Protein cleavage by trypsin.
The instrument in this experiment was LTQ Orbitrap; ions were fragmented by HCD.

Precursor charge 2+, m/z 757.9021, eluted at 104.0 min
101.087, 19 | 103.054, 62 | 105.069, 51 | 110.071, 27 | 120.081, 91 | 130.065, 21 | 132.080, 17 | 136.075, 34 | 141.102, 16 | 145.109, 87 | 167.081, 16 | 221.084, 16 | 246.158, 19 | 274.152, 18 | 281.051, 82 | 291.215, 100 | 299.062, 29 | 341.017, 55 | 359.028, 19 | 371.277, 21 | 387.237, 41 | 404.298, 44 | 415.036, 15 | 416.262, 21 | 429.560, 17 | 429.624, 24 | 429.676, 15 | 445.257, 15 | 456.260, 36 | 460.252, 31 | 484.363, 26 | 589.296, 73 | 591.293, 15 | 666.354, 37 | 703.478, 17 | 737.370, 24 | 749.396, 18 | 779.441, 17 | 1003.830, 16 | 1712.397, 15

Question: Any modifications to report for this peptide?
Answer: Reportable modification: yes; an iTRAQ 4-plex tag on the N-terminus.

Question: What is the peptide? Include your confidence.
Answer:
#1 [iTRAQ4plex]-ELSDFISYLQR - 0.99

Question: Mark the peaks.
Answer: 416.262 is y3, 666.354 is y5, 779.441 is y6, 274.152 is b1, 387.237 is b2, 589.296 is b4, 456.260 is b3-H2O, 246.158 is a1, 749.396 is precursor-NH3(2+), 120.081 is immonium F, 136.075 is immonium Y, 145.109 is cleaved tag

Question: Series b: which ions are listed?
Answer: b1, b2 and b4.

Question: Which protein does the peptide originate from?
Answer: Protein disulfide-isomerase A3 (PDIA3, P30101), residues 472 to 482.